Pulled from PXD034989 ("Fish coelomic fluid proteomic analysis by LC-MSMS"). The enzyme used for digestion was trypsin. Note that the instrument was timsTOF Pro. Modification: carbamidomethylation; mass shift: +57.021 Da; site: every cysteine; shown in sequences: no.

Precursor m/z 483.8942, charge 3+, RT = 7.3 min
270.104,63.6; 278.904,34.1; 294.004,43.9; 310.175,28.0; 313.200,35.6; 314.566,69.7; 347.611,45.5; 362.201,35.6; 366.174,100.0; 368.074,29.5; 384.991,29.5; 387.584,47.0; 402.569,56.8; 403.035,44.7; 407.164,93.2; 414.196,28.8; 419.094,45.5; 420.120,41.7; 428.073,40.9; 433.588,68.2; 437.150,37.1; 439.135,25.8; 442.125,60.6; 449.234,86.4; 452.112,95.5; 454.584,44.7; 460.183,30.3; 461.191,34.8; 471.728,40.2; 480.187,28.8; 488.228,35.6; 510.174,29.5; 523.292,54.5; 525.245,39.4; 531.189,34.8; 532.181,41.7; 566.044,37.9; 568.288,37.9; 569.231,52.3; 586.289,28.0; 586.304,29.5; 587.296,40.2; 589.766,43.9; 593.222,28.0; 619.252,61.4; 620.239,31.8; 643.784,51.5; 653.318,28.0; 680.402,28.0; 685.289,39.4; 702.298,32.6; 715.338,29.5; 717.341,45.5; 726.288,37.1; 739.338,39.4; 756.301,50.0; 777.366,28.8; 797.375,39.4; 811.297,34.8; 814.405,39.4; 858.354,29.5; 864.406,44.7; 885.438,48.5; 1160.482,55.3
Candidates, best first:
  KFECAVEHSAGSK: good
Calculated monoisotopic mass: 1448.6718 Da | Precursor error: -7.6 ppm | Residues whose order the peaks leave open: K1-C4, A10-K13
Assigned peaks:
362.201  y4+
449.234  y5+
568.288  y6-H2O+
586.289  y6+
619.252  b5-NH3+
643.784  b12-NH3++
715.338  y7+
717.341  b6-H2O+
797.375  y8-NH3+
814.405  y8+
885.438  y9+